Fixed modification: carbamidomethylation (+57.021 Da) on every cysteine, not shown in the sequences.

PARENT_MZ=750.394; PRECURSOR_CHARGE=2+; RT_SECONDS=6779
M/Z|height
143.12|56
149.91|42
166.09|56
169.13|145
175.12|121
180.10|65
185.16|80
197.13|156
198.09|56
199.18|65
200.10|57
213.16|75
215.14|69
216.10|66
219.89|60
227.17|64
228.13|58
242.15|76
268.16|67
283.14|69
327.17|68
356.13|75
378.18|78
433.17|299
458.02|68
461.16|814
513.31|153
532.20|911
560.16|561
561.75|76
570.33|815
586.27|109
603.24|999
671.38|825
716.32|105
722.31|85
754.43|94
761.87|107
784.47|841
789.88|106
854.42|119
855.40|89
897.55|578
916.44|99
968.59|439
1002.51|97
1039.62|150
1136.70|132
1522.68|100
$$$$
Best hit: [Gln->pyro-Glu]-QSDFAALLTGPLQR
Conf.: 99%
Chemical formula: C67H106N18O21 | Matched intensity: 71% | Source protein: Centromere protein O (CENPO, Q9BU64) | Protein positions: 198-211 | Organism: Homo sapiens | Stretches of unproven order: Q1-F4, P11-Q13
What each peak is:
- y1, 175.12
- y4, 513.31
- y5, 570.33
- y6, 671.38
- y7, 784.47
- y8, 897.55
- y9, 968.59
- y10, 1039.62
- b4, 461.16
- b5, 532.20
- b6, 603.24
- b7, 716.32
- a4, 433.17
- LT-H2O internal, 197.13
- LL-CO internal, 199.18
- LT internal, 215.14
- LL internal, 227.17
- LQ internal, 242.15

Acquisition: The sample originates from Homo sapiens. Sample details: strain: NB4; material: cells; medium: RPMI-1640; method: label-free nanoLC-MS/MS, Q Exactive, Top10 HCD. These are HCD spectra.